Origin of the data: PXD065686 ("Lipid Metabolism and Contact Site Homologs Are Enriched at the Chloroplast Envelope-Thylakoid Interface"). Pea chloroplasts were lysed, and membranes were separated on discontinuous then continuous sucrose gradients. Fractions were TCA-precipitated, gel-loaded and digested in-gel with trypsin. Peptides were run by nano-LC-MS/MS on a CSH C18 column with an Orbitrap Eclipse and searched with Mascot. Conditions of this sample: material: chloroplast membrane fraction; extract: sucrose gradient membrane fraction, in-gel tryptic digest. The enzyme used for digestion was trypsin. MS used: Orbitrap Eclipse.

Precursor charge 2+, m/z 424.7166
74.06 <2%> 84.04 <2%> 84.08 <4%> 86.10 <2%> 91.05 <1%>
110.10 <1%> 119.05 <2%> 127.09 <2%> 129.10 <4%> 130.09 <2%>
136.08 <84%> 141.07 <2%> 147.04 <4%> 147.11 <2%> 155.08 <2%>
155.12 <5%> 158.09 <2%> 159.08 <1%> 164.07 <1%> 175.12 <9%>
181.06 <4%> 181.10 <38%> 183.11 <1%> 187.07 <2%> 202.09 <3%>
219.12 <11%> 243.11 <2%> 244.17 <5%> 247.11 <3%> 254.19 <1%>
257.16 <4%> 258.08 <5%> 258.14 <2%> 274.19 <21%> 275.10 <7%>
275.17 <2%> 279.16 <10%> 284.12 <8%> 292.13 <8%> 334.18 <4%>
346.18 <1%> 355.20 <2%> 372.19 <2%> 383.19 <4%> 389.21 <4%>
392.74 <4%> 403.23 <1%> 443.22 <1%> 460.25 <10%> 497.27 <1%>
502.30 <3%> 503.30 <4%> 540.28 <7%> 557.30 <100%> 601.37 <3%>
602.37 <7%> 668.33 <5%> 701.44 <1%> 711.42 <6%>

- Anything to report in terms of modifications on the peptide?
  Modifications to report: none.

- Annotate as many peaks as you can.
  imm(E-H2O) (84.04), int(PG-CO) (127.09), imm(Y) (136.08), int(PG) (155.08), y1-NH3 (158.09), int(GE-CO) (159.08), y1 (175.12), int(GE) (187.07), y2-NH3 (257.16), y2 (274.19), b2-NH3 (275.10), y5++ (279.16), int(PGE) (284.12), b2 (292.13), y6-H2O++ (334.18), int(PGEV) (383.19), y3 (403.23), y4-NH3 (443.22), y4 (460.25), y5-NH3 (540.28), y5 (557.30), y6-NH3 (668.33)

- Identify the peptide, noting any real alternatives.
  YQPGEVR [0.99]
Apparently also in the isolation window: M(+15.99)VVINQK, 2+, precursor 424.24. Ions: y1 (147.11), b2 (247.11), y2 (275.17), b3 (346.18), y3 (389.21), y4 (502.30), y5 (601.37)